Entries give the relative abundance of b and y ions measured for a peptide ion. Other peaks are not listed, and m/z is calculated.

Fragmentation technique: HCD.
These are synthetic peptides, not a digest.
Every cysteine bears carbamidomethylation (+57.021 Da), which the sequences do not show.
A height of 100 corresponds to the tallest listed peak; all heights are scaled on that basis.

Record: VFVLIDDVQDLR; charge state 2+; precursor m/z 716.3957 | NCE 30
> 175.119 4 (y1)
> 247.144 100 (b2)
> 288.203 22 (y2)
> 346.213 59 (b3)
> 403.230 5 (y3)
> 459.297 19 (b4)
> 487.251 2 (y8^2+)
> 531.289 8 (y4)
> 543.793 2 (y9^2+)
> 572.381 2 (b5)
> 630.357 16 (y5)
> 745.384 19 (y6)
> 802.435 1 (b7)
> 860.411 71 (y7)
> 973.495 69 (y8)
> 1086.579 56 (y9)
> 1185.647 31 (y10)
> 1332.716 1 (y11)

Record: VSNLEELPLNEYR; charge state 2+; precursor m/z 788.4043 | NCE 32
> 175.119 6 (y1)
> 187.108 3 (b2)
> 301.151 19 (b3)
> 338.182 10 (y2)
> 396.206 2 (y6^2+)
> 414.235 6 (b4)
> 467.225 3 (y3)
> 543.277 3 (b5)
> 581.268 5 (y4)
> 672.320 3 (b6)
> 694.352 3 (y5)
> 785.404 1 (b7)
> 791.405 100 (y6)
> 904.489 30 (y7)
> 1033.531 38 (y8)
> 1162.574 44 (y9)
> 1275.658 10 (y10)
> 1389.701 3 (y11)
> 1476.733 2 (y12)

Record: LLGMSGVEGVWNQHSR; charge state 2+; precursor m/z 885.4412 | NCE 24
> 175.119 14 (y1)
> 227.175 6 (b2)
> 262.151 18 (y2)
> 284.197 15 (b3)
> 399.210 15 (y3)
> 415.237 4 (b4)
> 502.269 5 (b5)
> 559.291 5 (b6)
> 634.810 3 (y11^2+)
> 641.311 24 (y5)
> 658.359 22 (b7)
> 678.326 24 (y12^2+)
> 743.846 16 (y13^2+)
> 772.357 100 (y14^2+)
> 787.402 13 (b8)
> 827.391 61 (y6)
> 828.899 22 (y15^2+)
> 926.459 11 (y7)
> 943.492 17 (b10)
> 983.481 59 (y8)
> 1112.523 69 (y9)
> 1211.592 14 (y10)
> 1243.614 5 (b12)
> 1268.613 28 (y11)
> 1355.645 25 (y12)

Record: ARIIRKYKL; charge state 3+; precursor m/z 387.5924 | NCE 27
> 132.102 24 (y1)
> 228.146 4 (b2)
> 260.197 2 (y2)
> 305.711 5 (b5^2+)
> 341.230 4 (b3)
> 369.758 16 (b6^2+)
> 451.290 15 (b7^2+)
> 454.314 2 (b4)
> 467.316 5 (y7^2+)
> 515.338 100 (b8^2+)

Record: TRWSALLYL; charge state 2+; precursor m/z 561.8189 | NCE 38
> 132.102 15 (y1)
> 258.156 5 (b2)
> 295.165 33 (y2)
> 531.267 3 (b4)
> 602.305 31 (b5)
> 715.389 100 (b6)
> 828.473 77 (b7)
> 991.536 8 (b8)